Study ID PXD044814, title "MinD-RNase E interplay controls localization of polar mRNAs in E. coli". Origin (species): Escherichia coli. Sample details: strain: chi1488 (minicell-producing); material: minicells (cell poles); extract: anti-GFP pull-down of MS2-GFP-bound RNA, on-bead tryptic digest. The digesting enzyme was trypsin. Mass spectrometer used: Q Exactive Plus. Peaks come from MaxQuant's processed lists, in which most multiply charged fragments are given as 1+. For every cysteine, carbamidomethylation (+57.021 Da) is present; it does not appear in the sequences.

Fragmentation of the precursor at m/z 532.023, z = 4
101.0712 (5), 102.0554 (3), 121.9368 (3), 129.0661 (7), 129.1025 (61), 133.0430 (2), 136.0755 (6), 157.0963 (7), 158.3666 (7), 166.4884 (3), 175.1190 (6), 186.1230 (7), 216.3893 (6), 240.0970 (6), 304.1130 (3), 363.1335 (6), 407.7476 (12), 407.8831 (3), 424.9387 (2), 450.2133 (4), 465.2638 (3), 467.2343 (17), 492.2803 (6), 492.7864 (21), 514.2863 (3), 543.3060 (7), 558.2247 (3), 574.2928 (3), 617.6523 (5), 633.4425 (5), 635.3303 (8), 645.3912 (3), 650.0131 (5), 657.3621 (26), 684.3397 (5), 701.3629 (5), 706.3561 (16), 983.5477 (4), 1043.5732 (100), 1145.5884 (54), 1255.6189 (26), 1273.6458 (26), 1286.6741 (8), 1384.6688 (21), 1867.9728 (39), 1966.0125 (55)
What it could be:
1) EQARPAAQQSEDELLRQR, high, 90%
Modified residues: none
Calculated monoisotopic mass: 2124.0672 Da
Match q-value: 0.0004
Protein match: Uncharacterized GST-like protein YibF (yibF, P0ACA1)
Protein positions: 110-127
Precursor neutral mass: 2124.063 Da
Order not shown by the fragments: E1-Q2, A3-A7, S10-E11, E13-Q17
Annotation:
mz,ion
101.0712,Q immonium
102.0554,a1
175.1190,y1
240.0970,b2-H2O
407.7476,y6²⁺
465.2638,y7²⁺
467.2343,b4-H2O
635.3303,b6-H2O
701.3629,y11²⁺
706.3561,b7-H2O
1145.5884,y9
1273.6458,y10
1384.6688,y11-NH3
1867.9728,y16